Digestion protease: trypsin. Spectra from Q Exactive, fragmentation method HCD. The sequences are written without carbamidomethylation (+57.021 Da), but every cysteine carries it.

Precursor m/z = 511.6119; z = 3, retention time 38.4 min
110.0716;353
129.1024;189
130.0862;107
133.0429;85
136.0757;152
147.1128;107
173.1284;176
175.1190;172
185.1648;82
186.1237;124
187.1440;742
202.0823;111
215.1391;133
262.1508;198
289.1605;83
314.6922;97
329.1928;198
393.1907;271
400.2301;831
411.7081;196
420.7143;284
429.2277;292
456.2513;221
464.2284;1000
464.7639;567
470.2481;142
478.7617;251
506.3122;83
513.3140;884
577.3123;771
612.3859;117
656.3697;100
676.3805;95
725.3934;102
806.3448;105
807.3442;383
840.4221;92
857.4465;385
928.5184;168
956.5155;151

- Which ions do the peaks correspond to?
  175.12 y1 +R; 393.19 y3 +AM[+15.9949]; 464.23 y4 +A; 577.31 y5 +L; 289.16 y5^2; 676.38 y6 +V; 656.37 b5; 857.45 b7 +SN; 429.23 b7^2; 956.52 b8 +V; 478.76 b8^2; 329.19 y3-CH4SO; 400.23 y4-CH4SO; 513.31 y5-CH4SO; 612.39 y6-CH4SO; 725.39 b6-H2O; 840.42 b7-NH3; 420.71 b7-NH3^2; 470.25 b8-NH3^2; 928.52 a8

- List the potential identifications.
  #1 KREELSNVLAAM[+15.9949]R (0.99)

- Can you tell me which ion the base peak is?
  Peak at m/z 464.2284, assigned y4: the last 4 residues (AAMR), charge 1+.

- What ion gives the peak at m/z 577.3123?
  m/z 577.3123 = y5; the last 5 residues (LAAMR), charge 1+.

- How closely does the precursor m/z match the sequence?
  A theoretical m/z of 511.6120 puts the error at -0.1 ppm.

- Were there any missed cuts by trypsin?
  The enzyme failed to cut after K1 and R2, giving a count of 2.